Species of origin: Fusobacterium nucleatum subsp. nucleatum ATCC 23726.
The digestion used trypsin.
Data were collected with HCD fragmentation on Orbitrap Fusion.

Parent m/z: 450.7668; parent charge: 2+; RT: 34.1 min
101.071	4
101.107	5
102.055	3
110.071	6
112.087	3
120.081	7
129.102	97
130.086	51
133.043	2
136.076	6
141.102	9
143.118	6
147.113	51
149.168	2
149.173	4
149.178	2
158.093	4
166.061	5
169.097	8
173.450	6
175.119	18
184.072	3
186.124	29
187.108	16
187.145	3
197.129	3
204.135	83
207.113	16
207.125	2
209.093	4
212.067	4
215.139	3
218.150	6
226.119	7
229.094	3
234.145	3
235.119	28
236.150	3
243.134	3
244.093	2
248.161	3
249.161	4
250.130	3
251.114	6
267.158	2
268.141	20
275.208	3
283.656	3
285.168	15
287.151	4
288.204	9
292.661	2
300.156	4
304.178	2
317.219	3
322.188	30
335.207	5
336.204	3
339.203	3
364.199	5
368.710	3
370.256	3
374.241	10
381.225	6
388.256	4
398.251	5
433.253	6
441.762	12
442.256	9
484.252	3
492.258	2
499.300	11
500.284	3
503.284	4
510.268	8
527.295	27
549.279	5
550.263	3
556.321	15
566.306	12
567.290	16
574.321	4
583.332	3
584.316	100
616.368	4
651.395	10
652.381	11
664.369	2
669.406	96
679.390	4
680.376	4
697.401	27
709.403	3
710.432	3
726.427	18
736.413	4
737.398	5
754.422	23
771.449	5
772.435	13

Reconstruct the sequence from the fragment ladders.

A precursor at m/z 450.7668 with charge 2+ means a neutral mass of 899.519 Da.

For the y series, read from the C-terminus and start from water plus a proton (19.018):
y1 147.113: +128.095 = K
y2 204.135: +57.022 = G
y3 317.219: +113.084 = L/I
y4 374.241: +57.022 = G
y5 503.284: +129.043 = E
y6 616.368: +113.084 = L/I
From the final y ion to the full peptide (MH+): 284.16 = possibly Q + R (order not shown)

From a start of one proton (1.007), the b ions read from the N-terminal end:
b2 285.168: +284.161 = possibly Q + R (order not shown)
b3 398.251: +113.083 = L/I
b4 527.295: +129.044 = E
b5 584.316: +57.021 = G
b6 697.401: +113.085 = L/I
b7 754.422: +57.021 = G
Delta (MH+ - H2O - last b): 128.09 = K

Result: (284.161 Da)LEGLGK, incomplete where a mass is shown. Read L as L or I.

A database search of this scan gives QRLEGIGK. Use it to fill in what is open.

QR accounts for the 284.161 gap (calc. 284.160).
Calculated mass 899.519 Da; observed 899.519 Da.

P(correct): 99%
Peak identities: b5+ (584.316) | y1-H2O+ (129.102) | a6+ (669.406) | y2+ (204.135) | y1+ (147.113) | y1-NH3+ (130.086) | y2-H2O+ (186.124) | b6+ (697.401) | b4+ (527.295) | b7+ (754.422) | b2-NH3+ (268.141) | a7+ (726.427) | y2-NH3+ (187.108) | b5-NH3+ (567.290) | b2+ (285.168) | a5+ (556.321) | prec-H2O++ (441.762) | b5-H2O+ (566.306) | a4+ (499.300) | y4+ (374.241) | prec-NH3++ (442.256) | b4-NH3+ (510.268) | b3-NH3+ (381.225) | b3+ (398.251) | K immonium (101.107) | b7-NH3+ (737.398) | b7-H2O+ (736.413) | int. LEG (300.156) | y5+ (503.284) | y6+ (616.368) | b6-NH3+ (680.376) | b6-H2O+ (679.390) | a1+ (101.071) | R-NH3 immonium (112.087) | E immonium (102.055) | b7-H2O++ (368.710) | int. LE-CO (215.139) | y3+ (317.219) | b5-H2O++ (283.656) | a3+ (370.256) | int. LE (243.134) | b5++ (292.661) | b2-H2O+ (267.158)